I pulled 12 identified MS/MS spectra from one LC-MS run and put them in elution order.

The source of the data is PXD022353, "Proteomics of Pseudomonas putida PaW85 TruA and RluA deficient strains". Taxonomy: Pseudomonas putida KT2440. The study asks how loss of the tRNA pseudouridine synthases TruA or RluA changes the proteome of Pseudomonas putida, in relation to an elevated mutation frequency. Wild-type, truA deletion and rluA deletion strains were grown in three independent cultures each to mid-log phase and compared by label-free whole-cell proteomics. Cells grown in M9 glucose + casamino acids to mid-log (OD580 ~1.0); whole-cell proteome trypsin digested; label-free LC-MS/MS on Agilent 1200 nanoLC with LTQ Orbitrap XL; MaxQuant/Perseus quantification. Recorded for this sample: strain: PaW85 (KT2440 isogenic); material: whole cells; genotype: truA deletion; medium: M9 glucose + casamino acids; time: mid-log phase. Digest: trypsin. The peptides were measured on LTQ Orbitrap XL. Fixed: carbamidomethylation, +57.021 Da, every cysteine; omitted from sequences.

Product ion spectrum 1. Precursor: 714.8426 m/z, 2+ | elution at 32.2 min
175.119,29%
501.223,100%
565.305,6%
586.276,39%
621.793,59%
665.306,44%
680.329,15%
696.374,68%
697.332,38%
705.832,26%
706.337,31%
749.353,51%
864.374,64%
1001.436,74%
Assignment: VSAGLHDGQSSGGTR (almost certain, 99%)
Backbone bonds with an ion: 7 of 14
Source protein: Type 1 pili subunit CsuA/B protein (PP_2359, Q88KD1)
Protein's organism: Pseudomonas putida
Fragment matches: y1 = 175.12, y10 2+ = 501.22, b6 = 565.31, y12 2+ = 586.28, y13 2+ = 621.79, y14 2+ = 665.31, b7 = 680.33, parent-H2O 2+ = 705.83, parent-NH3 2+ = 706.34, y8 = 749.35, y9 = 864.37, y10 = 1001.44

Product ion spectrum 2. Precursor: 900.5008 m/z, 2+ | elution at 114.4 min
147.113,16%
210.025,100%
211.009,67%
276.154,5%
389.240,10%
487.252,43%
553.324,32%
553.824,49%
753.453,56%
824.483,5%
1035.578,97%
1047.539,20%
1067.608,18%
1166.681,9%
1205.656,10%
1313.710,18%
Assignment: LSNTAFVDKAPPAVIEK (almost certain, 99%)
Backbone bonds with an ion: 8 of 16
Source protein: Valine--tRNA ligase (valS, Q88P76)
Protein's organism: Pseudomonas putida
Fragment matches: y1 = 147.11, y2 = 276.15, y3 = 389.24, b5 = 487.25, y7 = 753.45, y8 = 824.48, b10 = 1047.54, y10 = 1067.61, y11 = 1166.68

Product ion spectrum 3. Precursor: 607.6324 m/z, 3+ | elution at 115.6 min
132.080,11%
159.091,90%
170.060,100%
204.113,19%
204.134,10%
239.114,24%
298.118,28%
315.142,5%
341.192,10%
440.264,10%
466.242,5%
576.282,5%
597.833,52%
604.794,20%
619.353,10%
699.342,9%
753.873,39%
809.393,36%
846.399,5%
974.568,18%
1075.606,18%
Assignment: WQANLGPAHFGSDVHGK (almost certain, 99%)
Backbone bonds with an ion: 8 of 16
Source protein: Phosphonate dehydrogenase (ptxD, Q88HI1)
Protein's organism: Pseudomonas putida
Fragment matches: imm. W = 159.09, y2 = 204.13, b2-NH3 = 298.12, b2 = 315.14, y3 = 341.19, y4 = 440.26, y11 2+ = 576.28, y12 2+ = 604.79, y7 = 699.34, y15 2+ = 753.87, b15 2+ = 809.39, y8 = 846.40

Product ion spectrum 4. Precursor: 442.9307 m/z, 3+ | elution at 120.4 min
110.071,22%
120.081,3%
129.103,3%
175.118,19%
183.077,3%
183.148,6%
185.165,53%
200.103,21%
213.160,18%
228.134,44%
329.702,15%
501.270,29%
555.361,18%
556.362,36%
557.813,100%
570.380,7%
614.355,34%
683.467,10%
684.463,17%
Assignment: VLLVEDDRVLR (almost certain, 99%)
Backbone bonds with an ion: 5 of 10
Source protein: Two component system AtoC DNA-binding transcriptional activator (atoC, Q88ET2)
Protein's organism: Pseudomonas putida
Fragment matches: y1 = 175.12, a2 = 185.17, b2 = 213.16, y5 2+ = 329.70, y8 2+ = 501.27, y9 2+ = 557.81, y10 2+ = 614.36

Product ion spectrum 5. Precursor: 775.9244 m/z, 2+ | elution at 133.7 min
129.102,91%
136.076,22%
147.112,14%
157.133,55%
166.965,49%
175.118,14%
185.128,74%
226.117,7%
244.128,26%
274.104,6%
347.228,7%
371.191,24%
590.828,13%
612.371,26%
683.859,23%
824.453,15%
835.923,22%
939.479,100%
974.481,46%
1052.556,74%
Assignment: ALADKIDAAYATSLK (almost certain, 99%)
Backbone bonds with an ion: 7 of 14
Source protein: Imelysin-like domain-containing protein (PP_0909, Q88PE1)
Protein's organism: Pseudomonas putida
Fragment matches: y1-H2O = 129.10, imm. Y = 136.08, y1 = 147.11, a2 = 157.13, b2 = 185.13, int(DK) = 244.13, y3 = 347.23, b4 = 371.19, y11 2+ = 590.83, b6 = 612.37, y13 2+ = 683.86, y8 = 824.45, y9 = 939.48, y10 = 1052.56

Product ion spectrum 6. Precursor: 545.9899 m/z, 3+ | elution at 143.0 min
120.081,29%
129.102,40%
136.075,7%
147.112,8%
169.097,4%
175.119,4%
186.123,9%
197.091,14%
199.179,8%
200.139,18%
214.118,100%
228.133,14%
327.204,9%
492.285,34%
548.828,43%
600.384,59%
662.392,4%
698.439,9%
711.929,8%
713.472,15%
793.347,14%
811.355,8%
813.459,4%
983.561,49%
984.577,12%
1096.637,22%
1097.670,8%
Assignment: VNVNIIGLDGRPQLK (almost certain, 99%)
Backbone bonds with an ion: 7 of 14
Source protein: DNA topoisomerase 4 subunit A (parC, Q88DB5)
Protein's organism: Pseudomonas putida
Fragment matches: y1-H2O = 129.10, y1 = 147.11, a2 = 186.12, b2-NH3 = 197.09, int(NI-CO) = 200.14, b2 = 214.12, int(NI) = 228.13, int(VNI) = 327.20, y9 2+ = 492.29, y10 2+ = 548.83, y12 2+ = 662.39, y6 = 698.44, y13 2+ = 711.93, y7 = 813.46, y9 = 983.56, y10 = 1096.64

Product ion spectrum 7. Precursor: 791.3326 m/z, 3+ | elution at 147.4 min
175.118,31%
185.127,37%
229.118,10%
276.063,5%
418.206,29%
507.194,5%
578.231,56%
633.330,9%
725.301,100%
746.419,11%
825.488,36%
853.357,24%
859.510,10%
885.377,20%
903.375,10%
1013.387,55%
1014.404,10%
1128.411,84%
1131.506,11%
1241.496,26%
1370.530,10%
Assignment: ALVDECGGTVEIDCQFCNER (almost certain, 99%)
Backbone bonds with an ion: 11 of 19
Source protein: 33 kDa chaperonin (hslO, Q88R81)
Protein's organism: Pseudomonas putida
Fragment matches: y1 = 175.12, b2 = 185.13, int(VE) = 229.12, int(DC) = 276.06, y3 = 418.21, y7 2+ = 507.19, y4 = 578.23, y5 = 725.30, y6 = 853.36, b9-H2O = 885.38, b9 = 903.38, y7 = 1013.39, y8 = 1128.41, y9 = 1241.50, y10 = 1370.53

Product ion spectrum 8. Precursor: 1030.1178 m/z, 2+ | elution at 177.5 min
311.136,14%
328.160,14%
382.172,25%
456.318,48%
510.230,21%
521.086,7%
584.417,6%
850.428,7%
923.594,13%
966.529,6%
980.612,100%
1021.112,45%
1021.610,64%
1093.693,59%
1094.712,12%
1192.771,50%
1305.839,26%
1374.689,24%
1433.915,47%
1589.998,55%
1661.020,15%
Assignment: QAQAAGVQLVIGPLEKPLVK (almost certain, 99%)
Backbone bonds with an ion: 11 of 19
Source protein: Lipoprotein (PP_1325, Q88N87)
Protein's organism: Pseudomonas putida
Fragment matches: b3-NH3 = 311.14, b3 = 328.16, b4-NH3 = 382.17, y4 = 456.32, b6-NH3 = 510.23, y5 = 584.42, b9-NH3 = 850.43, y8 = 923.59, b10 = 966.53, y9 = 980.61, parent-H2O 2+ = 1021.11, parent-NH3 2+ = 1021.61, y10 = 1093.69, y11 = 1192.77, y12 = 1305.84, y13 = 1433.92, y15 = 1590.00, y16 = 1661.02

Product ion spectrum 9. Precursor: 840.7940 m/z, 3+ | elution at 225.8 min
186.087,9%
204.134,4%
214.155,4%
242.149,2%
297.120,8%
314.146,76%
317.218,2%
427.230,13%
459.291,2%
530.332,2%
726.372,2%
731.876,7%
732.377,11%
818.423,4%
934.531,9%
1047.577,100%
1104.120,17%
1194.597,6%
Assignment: NAQLPESPTERLDAELLLAAAIGK (highly likely, 90%)
Backbone bonds with an ion: 9 of 23
Source protein: Release factor glutamine methyltransferase (prmC, Q88PW4)
Protein's organism: Pseudomonas putida
Fragment matches: b2 = 186.09, y2 = 204.13, int(QL-CO) = 214.16, int(QL) = 242.15, b3-NH3 = 297.12, b3 = 314.15, y3 = 317.22, b4 = 427.23, y5 = 459.29, y6 = 530.33, b13 2+ = 726.37, y18 2+ = 934.53, y20 2+ = 1047.58, y21 2+ = 1104.12

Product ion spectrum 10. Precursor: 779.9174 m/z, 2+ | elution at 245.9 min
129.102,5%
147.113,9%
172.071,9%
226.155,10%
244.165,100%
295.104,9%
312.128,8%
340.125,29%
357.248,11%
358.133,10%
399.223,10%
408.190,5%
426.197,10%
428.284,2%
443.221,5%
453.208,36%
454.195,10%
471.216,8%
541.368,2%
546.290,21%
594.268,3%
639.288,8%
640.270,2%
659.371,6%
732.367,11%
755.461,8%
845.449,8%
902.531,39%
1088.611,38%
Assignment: EGGNLWFDVLAIPK (almost certain, 99%)
Backbone bonds with an ion: 9 of 13
Source protein: Spermidine/putrescine ABC transporter-periplasmic subunit (spuE, Q88CK0)
Protein's organism: Pseudomonas putida
Fragment matches: y1-H2O = 129.10, y1 = 147.11, int(GN) = 172.07, y2-H2O = 226.16, y2 = 244.17, b4-H2O = 340.13, y3 = 357.25, b4 = 358.13, int(DVLA) = 399.22, y4 = 428.28, a5 = 443.22, b5-H2O = 453.21, b5-NH3 = 454.20, b5 = 471.22, y5 = 541.37, b6-H2O = 639.29, b6-NH3 = 640.27, y7 = 755.46, y8 = 902.53, y9 = 1088.61

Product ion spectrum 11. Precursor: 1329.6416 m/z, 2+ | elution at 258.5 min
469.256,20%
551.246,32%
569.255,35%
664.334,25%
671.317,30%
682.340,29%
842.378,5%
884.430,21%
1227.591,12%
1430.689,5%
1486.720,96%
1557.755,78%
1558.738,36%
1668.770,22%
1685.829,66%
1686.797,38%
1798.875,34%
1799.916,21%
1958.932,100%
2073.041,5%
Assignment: ELDGATICIQAGTTTELNVSDFFR (highly likely, 90%)
Backbone bonds with an ion: 7 of 23
Source protein: Amino-acid ABC transporter-binding protein YhdW (yhdW, Q88NB5)
Protein's organism: Pseudomonas putida
Fragment matches: y3 = 469.26, b6-H2O = 569.26, y5 = 671.32, b7-H2O = 682.34, b8-H2O = 842.38, y7 = 884.43, y13 = 1486.72, y14 = 1557.76, y15 = 1685.83, y17 = 1958.93

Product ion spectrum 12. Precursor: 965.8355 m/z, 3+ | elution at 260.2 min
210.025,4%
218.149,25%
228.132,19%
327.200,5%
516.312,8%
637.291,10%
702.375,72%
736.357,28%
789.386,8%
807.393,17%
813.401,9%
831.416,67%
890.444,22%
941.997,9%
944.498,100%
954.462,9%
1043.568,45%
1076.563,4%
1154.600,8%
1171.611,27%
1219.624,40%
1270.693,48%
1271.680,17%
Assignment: GFFGDLVAFMTSGPVVVQVLEGENAIAK (highly likely, 90%)
Backbone bonds with an ion: 12 of 27
Source protein: Nucleoside diphosphate kinase (ndk, Q88PK1)
Protein's organism: Pseudomonas putida
Fragment matches: y2 = 218.15, int(VQ) = 228.13, int(VVQ) = 327.20, y5 = 516.31, b6 = 637.29, y7 = 702.38, b7 = 736.36, b8-H2O = 789.39, b8 = 807.39, y8-H2O = 813.40, y8 = 831.42, y9 = 944.50, b9 = 954.46, y10 = 1043.57, y11-NH3 = 1154.60, y11 = 1171.61, y12 = 1270.69